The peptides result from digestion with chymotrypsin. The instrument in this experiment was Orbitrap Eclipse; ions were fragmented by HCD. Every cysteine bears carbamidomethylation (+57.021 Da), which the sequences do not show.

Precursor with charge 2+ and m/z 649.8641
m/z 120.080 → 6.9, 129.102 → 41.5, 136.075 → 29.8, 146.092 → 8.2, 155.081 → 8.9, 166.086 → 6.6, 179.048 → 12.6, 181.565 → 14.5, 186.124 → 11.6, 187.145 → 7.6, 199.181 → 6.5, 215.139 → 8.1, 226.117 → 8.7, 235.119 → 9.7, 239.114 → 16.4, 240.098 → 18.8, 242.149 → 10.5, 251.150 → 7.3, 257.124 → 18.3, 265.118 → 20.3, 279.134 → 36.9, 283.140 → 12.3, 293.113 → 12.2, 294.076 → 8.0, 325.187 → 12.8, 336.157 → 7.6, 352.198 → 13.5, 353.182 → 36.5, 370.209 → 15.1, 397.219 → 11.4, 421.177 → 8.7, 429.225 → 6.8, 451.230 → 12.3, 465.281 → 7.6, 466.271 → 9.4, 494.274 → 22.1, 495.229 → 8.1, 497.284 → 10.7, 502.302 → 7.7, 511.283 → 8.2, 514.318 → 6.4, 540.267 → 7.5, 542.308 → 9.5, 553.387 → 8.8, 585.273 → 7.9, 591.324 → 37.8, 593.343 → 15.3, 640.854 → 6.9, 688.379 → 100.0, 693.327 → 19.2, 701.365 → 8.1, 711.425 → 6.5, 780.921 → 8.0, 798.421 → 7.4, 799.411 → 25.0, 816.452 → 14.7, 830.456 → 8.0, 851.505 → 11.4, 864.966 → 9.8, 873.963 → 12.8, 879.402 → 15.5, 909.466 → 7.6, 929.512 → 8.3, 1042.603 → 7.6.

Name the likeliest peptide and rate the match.
QQIIQPPPHIQ (99%)

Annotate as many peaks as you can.
| m/z | ion |
|---|---|
| 397.219 | y(3) |
| 494.274 | y(4) |
| 591.324 | y(5) |
| 688.379 | y(6) |
| 929.512 | y(8) |
| 1042.603 | y(9) |
| 257.124 | b(2) |
| 370.209 | b(3) |
| 242.149 | y(2)-18 |
| 799.411 | y(7)-17 |
| 239.114 | b(2)-18 |
| 240.098 | b(2)-17 |
| 352.198 | b(3)-18 |
| 353.182 | b(3)-17 |
| 465.281 | b(4)-18 |
| 466.271 | b(4)-17 |
| 593.343 | b(5)-18 |
| 511.283 | b(9)-18(2+) |
| 640.854 | parent-18(2+) |
| 226.117 | internal-QP |
| 235.119 | internal-PH |
| 251.150 | internal-HI |
| 429.225 | internal-PPPH |
| 542.308 | internal-PPPHI |